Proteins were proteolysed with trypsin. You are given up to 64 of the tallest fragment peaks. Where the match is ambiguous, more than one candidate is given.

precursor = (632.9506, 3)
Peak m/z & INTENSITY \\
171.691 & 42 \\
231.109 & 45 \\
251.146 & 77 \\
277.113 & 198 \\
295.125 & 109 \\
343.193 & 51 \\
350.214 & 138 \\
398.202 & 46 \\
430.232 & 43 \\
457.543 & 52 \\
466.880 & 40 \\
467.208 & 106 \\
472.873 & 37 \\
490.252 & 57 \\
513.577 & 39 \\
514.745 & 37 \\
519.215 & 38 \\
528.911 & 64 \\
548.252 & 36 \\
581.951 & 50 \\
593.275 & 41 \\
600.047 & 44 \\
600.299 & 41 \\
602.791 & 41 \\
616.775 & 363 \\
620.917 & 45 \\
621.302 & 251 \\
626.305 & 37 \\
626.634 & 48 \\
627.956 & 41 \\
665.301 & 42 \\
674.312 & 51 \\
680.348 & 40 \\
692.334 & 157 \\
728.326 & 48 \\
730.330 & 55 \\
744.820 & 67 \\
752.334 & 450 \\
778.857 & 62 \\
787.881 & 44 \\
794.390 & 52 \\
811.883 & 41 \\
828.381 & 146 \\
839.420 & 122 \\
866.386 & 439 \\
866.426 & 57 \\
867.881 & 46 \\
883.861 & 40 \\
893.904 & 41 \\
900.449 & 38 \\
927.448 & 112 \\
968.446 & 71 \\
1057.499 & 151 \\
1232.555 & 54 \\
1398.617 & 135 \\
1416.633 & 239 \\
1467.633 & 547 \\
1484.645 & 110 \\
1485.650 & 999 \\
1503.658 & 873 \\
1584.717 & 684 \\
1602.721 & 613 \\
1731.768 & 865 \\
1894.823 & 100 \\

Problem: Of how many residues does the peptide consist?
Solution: Residue count: 18.

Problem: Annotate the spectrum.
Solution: y2 +EF (295.125); y6 (665.301); b2 +LH (251.146); b3 +V (350.214); b6 +GIC(+57.02) (680.348); b8 +GE (866.426); b12 (1232.555); b12(2+) (616.775); b14 +PS (1416.633); b15 +S (1503.658); b15(2+) (752.334); b16 +V (1602.721); b17 +E (1731.768); b17(2+) (866.386); y2-H2O (277.113); b14-H2O (1398.617); b15-H2O (1485.650); b16-H2O (1584.717)

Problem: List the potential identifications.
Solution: LHVGIC(+57.02)GEHGGDPSSVEF
Estimated confidence: confident